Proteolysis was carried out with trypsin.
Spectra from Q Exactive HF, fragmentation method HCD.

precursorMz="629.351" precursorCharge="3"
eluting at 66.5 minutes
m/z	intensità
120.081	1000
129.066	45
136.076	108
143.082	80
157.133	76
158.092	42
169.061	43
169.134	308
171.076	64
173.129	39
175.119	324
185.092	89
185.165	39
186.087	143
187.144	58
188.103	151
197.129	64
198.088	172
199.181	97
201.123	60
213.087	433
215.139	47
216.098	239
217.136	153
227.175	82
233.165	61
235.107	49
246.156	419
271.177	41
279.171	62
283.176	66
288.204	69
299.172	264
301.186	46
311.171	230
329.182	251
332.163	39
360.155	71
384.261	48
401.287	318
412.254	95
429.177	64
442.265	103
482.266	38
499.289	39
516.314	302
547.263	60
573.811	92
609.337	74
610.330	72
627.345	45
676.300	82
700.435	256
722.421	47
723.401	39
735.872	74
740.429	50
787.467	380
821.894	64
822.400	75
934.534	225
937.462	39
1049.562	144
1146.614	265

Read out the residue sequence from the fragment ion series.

A precursor at m/z 629.351 with charge 3+ means a neutral mass of 1885.031 Da.

Start at 19.018 (water plus a proton) and follow the y series from the C-terminus:
y1 175.119: +156.101 = R
y2 288.204: +113.085 = L/I
y3 401.287: +113.083 = L/I
y4 516.314: +115.027 = D
y6 700.435: +184.121 = a gap that could be A + L/I
y7 787.467: +87.032 = S
y8 934.534: +147.067 = F
y9 1049.562: +115.028 = D
y10 1146.614: +97.052 = P
Gap from the last y ion to MH+: 739.42 = a gap, not read here

The b ladder begins at 1.007 (a proton) and is read from the N-terminus:
b2 216.098: +215.091 = a gap that could be N + T, or Q + S
b3 329.182: +113.084 = L/I
b4 442.265: +113.083 = L/I
b5 499.289: +57.024 = G
b6 627.345: +128.056 = Q
b7 740.429: +113.084 = L/I

Together the steps give (215.091 Da)LLGQLPDFS(184.121 Da)DLLR, with each open stretch written as its mass. Read L as L or I.

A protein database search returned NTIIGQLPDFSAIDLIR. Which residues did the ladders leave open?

- NT: calculated 215.091, observed 215.091
- AI: calculated 184.121, observed 184.121
Peptide mass: 1885.031 Da (calculated).

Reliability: 0.99
Peak labels:
* 175.119 = y1
* 288.204 = y2
* 401.287 = y3
* 516.314 = y4
* 700.435 = y6
* 787.467 = y7
* 934.534 = y8
* 1049.562 = y9
* 1146.614 = y10
* 573.811 = y10^2+
* 216.098 = b2
* 329.182 = b3
* 442.265 = b4
* 499.289 = b5
* 627.345 = b6
* 740.429 = b7
* 158.092 = y1-NH3
* 271.177 = y2-NH3
* 384.261 = y3-NH3
* 198.088 = b2-H2O
* 311.171 = b3-H2O
* 609.337 = b6-H2O
* 722.421 = b7-H2O
* 723.401 = b7-NH3
* 188.103 = a2
* 301.186 = a3
* 185.092 = int PD-CO
* 186.087 = int GQ
* 187.144 = int TI-CO
* 197.129 = int TI-H2O
* 199.181 = int II-CO
* 213.087 = int PD
* 215.139 = int TI
* 227.175 = int II
* 235.107 = int FS
* 299.172 = int IGQ
* 360.155 = int PDF
* 412.254 = int IIGQ
* 120.081 = immonium F